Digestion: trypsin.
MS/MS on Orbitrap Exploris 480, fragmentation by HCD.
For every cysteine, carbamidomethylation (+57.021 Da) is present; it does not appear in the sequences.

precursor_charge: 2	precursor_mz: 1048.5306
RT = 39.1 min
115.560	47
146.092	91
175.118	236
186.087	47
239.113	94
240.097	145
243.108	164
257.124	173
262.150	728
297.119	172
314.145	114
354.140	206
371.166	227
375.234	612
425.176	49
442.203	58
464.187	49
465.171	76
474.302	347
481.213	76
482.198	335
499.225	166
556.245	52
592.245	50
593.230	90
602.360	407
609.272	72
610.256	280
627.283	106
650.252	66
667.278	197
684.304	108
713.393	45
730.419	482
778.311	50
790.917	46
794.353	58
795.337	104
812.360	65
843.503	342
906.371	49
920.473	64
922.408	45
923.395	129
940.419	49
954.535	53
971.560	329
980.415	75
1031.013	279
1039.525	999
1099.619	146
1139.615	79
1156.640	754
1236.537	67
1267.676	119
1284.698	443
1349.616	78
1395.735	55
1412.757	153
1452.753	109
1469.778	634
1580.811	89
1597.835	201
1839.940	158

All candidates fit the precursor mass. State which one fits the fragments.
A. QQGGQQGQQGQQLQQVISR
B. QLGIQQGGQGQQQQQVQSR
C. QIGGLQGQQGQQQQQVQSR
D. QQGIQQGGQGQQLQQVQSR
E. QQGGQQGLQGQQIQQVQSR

The answer is A.

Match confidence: 99%
Peak annotations: {"y1": 175.118, "int(QG)": 186.087, "b2-H2O": 239.113, "b2-NH3": 240.097, "int(QGG)": 243.108, "b2": 257.124, "y2": 262.150, "b3-NH3": 297.119, "b3": 314.145, "b4-NH3": 354.140, "b4": 371.166, "y3": 375.234, "int(QQGQ)": 442.203, "y4": 474.302, "b5-H2O": 481.213, "b5-NH3": 482.198, "b5": 499.225, "y5": 602.360, "b6-H2O": 609.272, "b6-NH3": 610.256, "b6": 627.283, "b7-NH3": 667.278, "b7": 684.304, "y6-NH3": 713.393, "y6": 730.419, "b8-H2O": 794.353, "b8-NH3": 795.337, "b8": 812.360, "y7": 843.503, "y17++": 920.473, "b9-H2O": 922.408, "b9-NH3": 923.395, "b9": 940.419, "y8-NH3": 954.535, "y8": 971.560, "b10-NH3": 980.415, "prec-H2O++": 1039.525, "y9": 1099.619, "y10-NH3": 1139.615, "y10": 1156.640, "b12-NH3": 1236.537, "y11-NH3": 1267.676, "y11": 1284.698, "b13-NH3": 1349.616, "y12-NH3": 1395.735, "y12": 1412.757, "y13-NH3": 1452.753, "y13": 1469.778, "y14-NH3": 1580.811, "y14": 1597.835, "y17": 1839.940}